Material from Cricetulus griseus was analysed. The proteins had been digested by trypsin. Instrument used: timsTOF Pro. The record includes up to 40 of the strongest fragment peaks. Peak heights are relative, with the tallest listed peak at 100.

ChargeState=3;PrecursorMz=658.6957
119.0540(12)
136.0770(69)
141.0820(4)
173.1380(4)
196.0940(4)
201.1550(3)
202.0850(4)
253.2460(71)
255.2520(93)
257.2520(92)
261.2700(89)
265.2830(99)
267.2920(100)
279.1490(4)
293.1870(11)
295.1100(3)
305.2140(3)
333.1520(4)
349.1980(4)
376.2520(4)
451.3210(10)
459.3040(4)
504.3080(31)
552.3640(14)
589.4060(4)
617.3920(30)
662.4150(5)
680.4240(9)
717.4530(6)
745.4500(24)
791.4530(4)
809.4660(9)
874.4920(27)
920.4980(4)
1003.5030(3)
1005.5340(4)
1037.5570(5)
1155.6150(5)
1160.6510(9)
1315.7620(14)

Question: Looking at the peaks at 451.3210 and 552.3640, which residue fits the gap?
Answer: The distance between the peaks is 101.0430, which fits the residue mass of threonine (T), 101.0477.

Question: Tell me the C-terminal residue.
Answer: Lysine, K.

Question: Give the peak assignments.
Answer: y1 451.3210, y2 552.3640, y3 680.4240, y4 809.4660, b1 376.2520, b2 504.3080, b3 617.3920, b4 745.4500, b5 874.4920, b6 1037.5570, y3-H2O 662.4150, y4-H2O 791.4530, y5-NH3 920.4980, a4 717.4530, imm. Y 136.0770, intact tag 305.2140

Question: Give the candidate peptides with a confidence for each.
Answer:
1. (+304.21)-AQLQEYQEQTK(+304.21)	confident

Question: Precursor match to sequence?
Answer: By calculation the m/z is 658.6978, which means an error of -3.2 ppm.

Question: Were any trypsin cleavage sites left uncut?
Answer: None were missed.